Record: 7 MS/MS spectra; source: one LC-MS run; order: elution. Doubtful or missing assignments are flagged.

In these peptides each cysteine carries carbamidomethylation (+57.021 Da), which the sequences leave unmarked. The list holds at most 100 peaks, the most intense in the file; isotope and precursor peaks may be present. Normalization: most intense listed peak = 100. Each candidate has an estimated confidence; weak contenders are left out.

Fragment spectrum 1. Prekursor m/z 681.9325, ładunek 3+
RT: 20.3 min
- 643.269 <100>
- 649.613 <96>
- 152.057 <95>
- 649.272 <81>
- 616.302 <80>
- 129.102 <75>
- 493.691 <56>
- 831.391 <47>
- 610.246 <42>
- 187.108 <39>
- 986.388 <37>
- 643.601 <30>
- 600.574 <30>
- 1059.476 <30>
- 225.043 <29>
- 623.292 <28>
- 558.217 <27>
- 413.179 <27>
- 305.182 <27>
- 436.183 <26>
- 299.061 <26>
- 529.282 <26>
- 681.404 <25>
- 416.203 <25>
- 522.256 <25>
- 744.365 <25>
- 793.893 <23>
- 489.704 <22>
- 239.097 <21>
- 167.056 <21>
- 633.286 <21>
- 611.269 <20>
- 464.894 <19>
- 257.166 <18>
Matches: {"GRKDDDS(+79.97)DDESQSSHTGK": "90%"}
Theoretical neutral mass: 2042.7814 Da; Precursor mass error: -2.8 ppm; Protein match: E3 UFM1-protein ligase 1 (UFL1, O94874); Precursor neutral mass: 2042.776 Da
Matched peaks: 649.272 p-H3PO4^3; 616.302 y6; 129.102 y1-H2O; 493.691 b9-H3PO4^2; 831.391 y8; 187.108 y2-NH3; 986.388 b9-H3PO4; 558.217 b10-H3PO4^2; 413.179 int. SSHT; 305.182 y3; 436.183 b8-H3PO4^2; 529.282 y5; 416.203 y8^2; 744.365 y7

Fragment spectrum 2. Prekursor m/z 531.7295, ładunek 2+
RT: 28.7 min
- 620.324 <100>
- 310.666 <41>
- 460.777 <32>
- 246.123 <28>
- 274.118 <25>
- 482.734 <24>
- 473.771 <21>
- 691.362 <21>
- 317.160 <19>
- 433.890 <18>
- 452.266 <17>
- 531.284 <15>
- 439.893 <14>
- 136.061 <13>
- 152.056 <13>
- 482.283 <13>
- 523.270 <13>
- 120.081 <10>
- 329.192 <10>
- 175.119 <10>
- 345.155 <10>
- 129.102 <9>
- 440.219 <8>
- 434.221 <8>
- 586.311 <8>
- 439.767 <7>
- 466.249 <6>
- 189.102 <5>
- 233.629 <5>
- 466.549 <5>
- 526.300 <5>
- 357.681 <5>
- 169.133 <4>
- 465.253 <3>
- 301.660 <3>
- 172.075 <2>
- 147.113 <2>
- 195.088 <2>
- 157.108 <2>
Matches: {"GS(+79.97)FAPGHGPR": "99%"}
Theoretical neutral mass: 1061.4444 Da; Precursor mass error: +0.1 ppm; Protein match: Transmembrane protein 160 (TMEM160, Q9NX00); Precursor neutral mass: 1061.444 Da
Matched peaks: 620.324 y6; 310.666 y6^2; 274.118 b3-H3PO4; 482.734 p-H3PO4^2; 691.362 y7; 523.270 y5; 120.081 Imm-F; 329.192 y3; 175.119 y1; 345.155 b4-H3PO4; 466.249 y4; 195.088 int. GH; 157.108 y1-H2O

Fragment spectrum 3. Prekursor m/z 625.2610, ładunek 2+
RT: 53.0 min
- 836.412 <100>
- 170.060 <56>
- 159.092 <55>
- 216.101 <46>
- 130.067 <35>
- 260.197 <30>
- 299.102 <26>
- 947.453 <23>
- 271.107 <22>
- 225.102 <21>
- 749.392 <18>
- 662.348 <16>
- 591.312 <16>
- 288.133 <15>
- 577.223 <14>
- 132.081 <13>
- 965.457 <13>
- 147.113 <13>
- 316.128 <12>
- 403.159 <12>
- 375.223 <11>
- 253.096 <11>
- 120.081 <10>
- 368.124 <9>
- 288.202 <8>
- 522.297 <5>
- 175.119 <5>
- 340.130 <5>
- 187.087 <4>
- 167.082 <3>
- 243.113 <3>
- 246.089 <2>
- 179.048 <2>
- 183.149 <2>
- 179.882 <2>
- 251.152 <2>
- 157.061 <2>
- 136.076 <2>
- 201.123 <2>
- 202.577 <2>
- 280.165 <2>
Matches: {"WESSAS(+79.97)FDLK": "95%"}
Theoretical neutral mass: 1248.5064 Da; Precursor mass error: +0.8 ppm; Protein match: Rho guanine nucleotide exchange factor 18 (ARHGEF18, Q6ZSZ5); Precursor neutral mass: 1248.507 Da
Matched peaks: 836.412 y8-H3PO4; 159.092 Imm-W; 260.197 y2; 662.348 y6-H3PO4; 591.312 y5-H3PO4; 288.133 a2; 965.457 y9-H3PO4; 147.113 y1; 316.128 b2; 403.159 b3; 375.223 y3; 120.081 Imm-F; 522.297 y4

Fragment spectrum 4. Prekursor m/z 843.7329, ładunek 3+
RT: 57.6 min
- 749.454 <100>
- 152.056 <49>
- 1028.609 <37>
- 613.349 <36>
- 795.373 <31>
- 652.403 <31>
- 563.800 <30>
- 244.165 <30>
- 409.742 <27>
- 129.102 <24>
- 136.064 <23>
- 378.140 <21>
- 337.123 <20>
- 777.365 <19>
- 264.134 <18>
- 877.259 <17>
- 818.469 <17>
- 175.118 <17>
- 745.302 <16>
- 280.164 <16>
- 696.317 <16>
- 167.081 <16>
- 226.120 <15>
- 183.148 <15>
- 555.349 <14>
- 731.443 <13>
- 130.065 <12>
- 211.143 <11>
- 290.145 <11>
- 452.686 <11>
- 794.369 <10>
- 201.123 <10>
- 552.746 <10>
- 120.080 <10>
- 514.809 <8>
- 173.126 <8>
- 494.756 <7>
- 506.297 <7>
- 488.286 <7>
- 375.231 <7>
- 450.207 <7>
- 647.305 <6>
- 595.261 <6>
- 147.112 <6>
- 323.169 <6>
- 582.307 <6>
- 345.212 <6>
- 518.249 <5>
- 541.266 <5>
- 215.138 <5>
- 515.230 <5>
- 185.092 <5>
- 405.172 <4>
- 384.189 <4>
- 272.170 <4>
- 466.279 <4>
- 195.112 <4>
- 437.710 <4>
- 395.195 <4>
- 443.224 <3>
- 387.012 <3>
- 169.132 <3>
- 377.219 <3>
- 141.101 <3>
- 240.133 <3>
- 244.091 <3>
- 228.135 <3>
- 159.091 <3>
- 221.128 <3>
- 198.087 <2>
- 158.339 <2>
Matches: {"LSPFHGSS(+79.97)PPQSTPLS(+79.97)PPPLTPK": "60%", "LSPFHGS(+79.97)SPPQSTPLS(+79.97)PPPLTPK": "25%", "LSPFHGSSPPQST(+79.97)PLS(+79.97)PPPLTPK": "5%", "LSPFHGSSPPQS(+79.97)TPLS(+79.97)PPPLTPK": "5%"}
Same sequence; the site is what is uncertain.
Protein match: Dedicator of cytokinesis protein 5 (DOCK5, Q9H7D0); Precursor neutral mass: 2528.177 Da
Matched peaks (top candidate): 749.454 y7; 1028.609 y10-H3PO4; 795.373 b8-H3PO4; 652.403 y6; 563.800 y10^2; 244.165 y2; 409.742 y8-H3PO4^2; 129.102 y1-H2O; 378.140 int. PLS(+79.97); 818.469 y8-H3PO4; 280.164 b3-H2O; 167.081 int. SP-H2O; 226.120 int. PQ; 183.148 int. PL-CO; 555.349 y5; 731.443 y7-H2O; 211.143 int. PL; 201.123 b2; 120.080 Imm-F; 514.809 y10-H3PO4^2; 173.126 a2; 506.297 int. PPPLT; 375.231 y7^2; 147.112 y1; 323.169 int. PPQ; 582.307 b5; 345.212 y3; 215.138 int. LT; 185.092 int. SP; 466.279 y9-H3PO4^2; 195.112 int. PP

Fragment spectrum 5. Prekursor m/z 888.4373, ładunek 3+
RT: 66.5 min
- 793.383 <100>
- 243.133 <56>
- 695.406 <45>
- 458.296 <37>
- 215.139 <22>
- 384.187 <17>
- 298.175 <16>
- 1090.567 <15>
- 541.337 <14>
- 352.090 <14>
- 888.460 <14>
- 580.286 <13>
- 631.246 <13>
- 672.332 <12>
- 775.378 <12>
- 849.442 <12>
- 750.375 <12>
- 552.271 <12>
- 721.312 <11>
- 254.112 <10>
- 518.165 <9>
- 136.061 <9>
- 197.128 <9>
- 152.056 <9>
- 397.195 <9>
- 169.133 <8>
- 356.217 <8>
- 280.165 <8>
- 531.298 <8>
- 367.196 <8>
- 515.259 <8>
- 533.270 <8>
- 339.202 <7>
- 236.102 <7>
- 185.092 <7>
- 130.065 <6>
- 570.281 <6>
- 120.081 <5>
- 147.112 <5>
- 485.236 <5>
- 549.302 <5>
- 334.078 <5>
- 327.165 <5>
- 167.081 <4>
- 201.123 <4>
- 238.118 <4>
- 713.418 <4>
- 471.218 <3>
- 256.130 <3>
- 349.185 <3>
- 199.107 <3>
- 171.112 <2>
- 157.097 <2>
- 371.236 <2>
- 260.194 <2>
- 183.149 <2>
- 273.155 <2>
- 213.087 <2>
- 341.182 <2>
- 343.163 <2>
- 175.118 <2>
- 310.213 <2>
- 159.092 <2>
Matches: {"IEIPVTPTGQSVPSS(+79.97)PSIPGT(+79.97)PTLK": "70%", "IEIPVTPTGQSVPS(+79.97)SPSIPGT(+79.97)PTLK": "15%"}
Same sequence; the site is what is uncertain.
Protein match: mRNA (2'-O-methyladenosine-N(6)-)-methyltransferase (PCIF1, Q9H4Z3); Precursor neutral mass: 2662.290 Da
Matched peaks (top candidate): 793.383 y7; 243.133 b2; 695.406 y7-H3PO4; 458.296 y4; 215.139 a2; 384.187 int. PTGQ; 298.175 int. PVT; 541.337 y5-H3PO4; 352.090 int. PSS(+79.97); 580.286 y11-H3PO4^2; 672.332 y13-H3PO4^2; 775.378 y7-H2O; 197.128 int. PV; 397.195 y7^2; 169.133 int. PV-CO; 356.217 b3; 280.165 int. PVT-H2O; 185.092 int. PS; 147.112 y1; 334.078 int. PSS(+79.97)-H2O; 167.081 int. PS-H2O; 201.123 int. VT; 238.118 int. PTG-H2O; 471.218 int. PTGQS; 256.130 int. PTG; 199.107 int. TP; 171.112 int. TP-CO; 157.097 int. PS-CO; 260.194 y2; 310.213 int. IPV

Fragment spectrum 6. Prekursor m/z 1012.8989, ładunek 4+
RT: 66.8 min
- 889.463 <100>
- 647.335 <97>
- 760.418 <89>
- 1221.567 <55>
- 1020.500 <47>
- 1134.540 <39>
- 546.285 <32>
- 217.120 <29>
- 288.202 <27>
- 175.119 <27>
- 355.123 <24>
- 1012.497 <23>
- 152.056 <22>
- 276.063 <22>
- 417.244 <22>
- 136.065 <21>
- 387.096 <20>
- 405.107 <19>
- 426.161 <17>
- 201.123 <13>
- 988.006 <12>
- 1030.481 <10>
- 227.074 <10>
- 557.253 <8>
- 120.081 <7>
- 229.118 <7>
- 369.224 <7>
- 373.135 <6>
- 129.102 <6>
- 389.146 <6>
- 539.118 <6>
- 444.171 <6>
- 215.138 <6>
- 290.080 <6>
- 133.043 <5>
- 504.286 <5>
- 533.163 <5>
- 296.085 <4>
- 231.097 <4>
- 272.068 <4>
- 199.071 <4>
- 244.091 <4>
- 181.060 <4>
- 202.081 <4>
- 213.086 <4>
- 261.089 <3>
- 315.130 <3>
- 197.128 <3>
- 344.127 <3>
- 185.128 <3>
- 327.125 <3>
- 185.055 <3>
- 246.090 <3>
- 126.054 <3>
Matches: {"EDQALSKEEEMET(+79.97)ES(+79.97)DAEVECDLSNMEITEELR": "40%", "EDQALS(+79.97)KEEEMETES(+79.97)DAEVECDLSNMEITEELR": "30%", "EDQALS(+79.97)KEEEMET(+79.97)ESDAEVECDLSNMEITEELR": "15%"}
Same sequence; the site is what is uncertain.
Protein match: Gem-associated protein 8 (GEMIN8, Q9NWZ8); Precursor neutral mass: 4047.566 Da
Matched peaks (top candidate): 889.463 y7; 647.335 y5; 760.418 y6; 1221.567 y10; 1020.500 y8; 1134.540 y9; 546.285 y4; 288.202 y2; 175.119 y1; 355.123 b3-H2O; 276.063 int. CD; 417.244 y3; 387.096 int. ECD-H2O; 405.107 int. ECD; 426.161 b4-H2O; 201.123 int. LS; 557.253 b5; 229.118 int. EV; 373.135 b3; 389.146 int. VEC; 444.171 b4; 215.138 int. IT; 290.080 int. EC; 133.043 Imm-C(cam); 231.097 int. TE; 272.068 int. EC-H2O; 244.091 int. DQ; 202.081 int. SN; 213.086 int. TE-H2O; 261.089 int. EM; 315.130 int. DQA; 197.128 int. IT-H2O; 185.128 int. AL; 246.090 int. NM

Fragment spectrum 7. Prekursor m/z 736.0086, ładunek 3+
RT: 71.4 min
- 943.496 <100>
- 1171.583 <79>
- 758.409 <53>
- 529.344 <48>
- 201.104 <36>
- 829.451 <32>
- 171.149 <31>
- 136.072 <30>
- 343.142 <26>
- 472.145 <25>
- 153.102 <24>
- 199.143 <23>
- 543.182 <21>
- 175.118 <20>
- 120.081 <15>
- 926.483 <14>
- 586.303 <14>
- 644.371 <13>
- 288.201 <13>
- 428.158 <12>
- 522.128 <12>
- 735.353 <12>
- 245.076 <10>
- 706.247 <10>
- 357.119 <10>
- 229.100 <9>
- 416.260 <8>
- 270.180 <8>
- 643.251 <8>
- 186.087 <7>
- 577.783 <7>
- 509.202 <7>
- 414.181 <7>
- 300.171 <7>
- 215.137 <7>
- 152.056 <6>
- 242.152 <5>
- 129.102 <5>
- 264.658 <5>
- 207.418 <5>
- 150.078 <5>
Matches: {"VVALY(+79.97)DYMPMNANDLQLR": "55%", "VVALYDY(+79.97)MPMNANDLQLR": "40%"}
Same sequence; the site is what is uncertain.
Protein match: Tyrosine-protein kinase BTK (BTK, Q06187); Precursor neutral mass: 2205.004 Da
Matched peaks (top candidate): 943.496 y8; 1171.583 y10; 758.409 y6; 529.344 y4; 201.104 int. MP-CO; 829.451 y7; 171.149 a2; 343.142 int. PMN; 472.145 int. LY(+79.97)D; 199.143 b2; 543.182 int. ALY(+79.97)D; 175.118 y1; 586.303 y10^2; 644.371 y5; 288.201 y2; 428.158 int. ALY(+79.97); 522.128 int. Y(+79.97)DY; 357.119 int. LY(+79.97); 229.100 int. MP; 416.260 y3; 270.180 b3; 643.251 int. PMNAND; 186.087 int. NA; 577.783 y10-NH3^2; 414.181 int. PMNA

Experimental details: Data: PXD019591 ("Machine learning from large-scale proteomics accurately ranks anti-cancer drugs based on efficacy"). This sample is of Homo sapiens origin. Experimental condition: material: cancer cell line. Proteins were subjected to digestion with trypsin. The mass spectrometer used for acquisition was Q Exactive Plus.